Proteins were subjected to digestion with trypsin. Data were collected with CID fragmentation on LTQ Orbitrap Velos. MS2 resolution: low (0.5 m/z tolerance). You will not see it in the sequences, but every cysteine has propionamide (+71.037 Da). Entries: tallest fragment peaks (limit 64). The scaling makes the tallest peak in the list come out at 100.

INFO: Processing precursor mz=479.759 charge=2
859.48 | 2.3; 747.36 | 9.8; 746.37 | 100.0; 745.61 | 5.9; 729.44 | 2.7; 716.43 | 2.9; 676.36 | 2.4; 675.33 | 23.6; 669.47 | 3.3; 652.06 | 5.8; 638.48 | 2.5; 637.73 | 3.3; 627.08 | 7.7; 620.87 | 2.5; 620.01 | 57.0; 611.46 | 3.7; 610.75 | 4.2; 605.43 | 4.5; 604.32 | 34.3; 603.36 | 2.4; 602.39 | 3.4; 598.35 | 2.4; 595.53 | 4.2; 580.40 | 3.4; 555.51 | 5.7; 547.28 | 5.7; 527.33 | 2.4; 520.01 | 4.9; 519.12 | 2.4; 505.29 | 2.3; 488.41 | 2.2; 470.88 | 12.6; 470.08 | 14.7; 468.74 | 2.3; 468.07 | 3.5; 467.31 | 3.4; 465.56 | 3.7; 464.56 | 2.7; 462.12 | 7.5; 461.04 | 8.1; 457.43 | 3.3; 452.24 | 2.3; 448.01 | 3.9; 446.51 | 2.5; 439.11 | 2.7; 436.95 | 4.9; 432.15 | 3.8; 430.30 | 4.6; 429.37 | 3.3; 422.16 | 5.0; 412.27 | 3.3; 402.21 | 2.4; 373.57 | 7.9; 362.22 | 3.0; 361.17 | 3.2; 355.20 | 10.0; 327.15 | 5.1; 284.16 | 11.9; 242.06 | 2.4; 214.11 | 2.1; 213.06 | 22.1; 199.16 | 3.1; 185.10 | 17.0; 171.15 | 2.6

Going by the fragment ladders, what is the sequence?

The precursor, m/z 479.759 with charge state 2+, has neutral mass 957.503 Da.

y series, C-terminal residue first, counted from water plus a proton (19.018):
y2 361.17: +342.15 = a gap consistent with R + W
y3 432.15: +70.98 = A
y4 547.28: +115.13 = D
y5 604.32: +57.04 = G
y6 675.33: +71.01 = A
y7 746.37: +71.04 = A
y8 859.48: +113.11 = L/I
Taking the last y ion from MH+ leaves 99.03 = V

b series (read from the N-terminus; start 1.007, a proton):
b2 213.06: +212.05 = a gap consistent with D + P, or L/I + V
b3 284.16: +71.10 = A
b4 355.20: +71.04 = A
b5 412.27: +57.07 = G
b6 527.33: +115.06 = D
b7 598.35: +71.02 = A
The gap from the last b ion to the whole peptide (MH+, less water) is 342.15, which corresponds to a gap consistent with R + W

Putting the steps together: VLAAGDA[342.15]. This is not a full sequence. L = Leu or Ile.

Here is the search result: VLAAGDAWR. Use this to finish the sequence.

The gap of 342.15 is WR, calculated 342.180.
Peptide mass: 957.503 Da (calculated).

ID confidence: almost certain, 99%
Peaks accounted for: {"y7": 746.37, "y5": 604.32, "y6": 675.33, "b2": 213.06, "a2": 185.10, "b3": 284.16, "b4": 355.20, "y7+i": 747.36, "y4": 547.28, "y5+i": 605.43, "y3": 432.15, "b7-H2O": 580.40, "b5": 412.27, "y2": 361.17, "b6": 527.33, "b7": 598.35, "y6+i": 676.36, "y8": 859.48}